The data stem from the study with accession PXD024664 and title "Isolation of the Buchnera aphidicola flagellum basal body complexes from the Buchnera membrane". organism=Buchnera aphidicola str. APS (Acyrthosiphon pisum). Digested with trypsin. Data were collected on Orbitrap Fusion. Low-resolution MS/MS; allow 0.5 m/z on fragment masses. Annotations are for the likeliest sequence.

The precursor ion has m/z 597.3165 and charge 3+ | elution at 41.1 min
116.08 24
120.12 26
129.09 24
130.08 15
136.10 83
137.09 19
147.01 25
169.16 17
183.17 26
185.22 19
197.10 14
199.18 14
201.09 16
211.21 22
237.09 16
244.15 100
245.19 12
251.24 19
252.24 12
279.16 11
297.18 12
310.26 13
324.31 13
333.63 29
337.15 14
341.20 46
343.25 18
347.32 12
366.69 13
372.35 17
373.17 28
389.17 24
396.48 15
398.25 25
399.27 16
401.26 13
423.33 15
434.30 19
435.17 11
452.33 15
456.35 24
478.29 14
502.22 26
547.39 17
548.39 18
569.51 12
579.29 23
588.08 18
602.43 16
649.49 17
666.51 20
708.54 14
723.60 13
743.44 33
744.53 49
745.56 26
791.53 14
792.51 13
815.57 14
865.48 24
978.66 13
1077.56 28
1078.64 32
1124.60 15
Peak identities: 147.01 -> y1, 244.15 -> y2, 343.25 -> y3, 456.35 -> y4, 569.51 -> y5, 666.51 -> y6, 723.60 -> y7, 211.21 -> b2, 502.22 -> b4, 865.48 -> b7, 129.09 -> y1-H2O, 602.43 -> b11-H2O(2+), 183.17 -> a2, 649.49 -> y6-NH3 or b5, 1124.60 -> b10 or y11-NH3, 120.12 -> F immonium, 136.10 -> Y immonium
First choice: IPYQFTDSDGPILVPK
Probability: 99%
Lower-ranked matches: none
Modified residues: none
Elemental formula: C84H128N18O25
Monoisotopic mass: 1788.9298 Da
Mass error: -1.2 ppm
Explained intensity: 36%
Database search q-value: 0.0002
Observed mass: 1788.928 Da
Order not shown by the fragments: I1-P2, Y3-Q4, F5-D7, S8-D9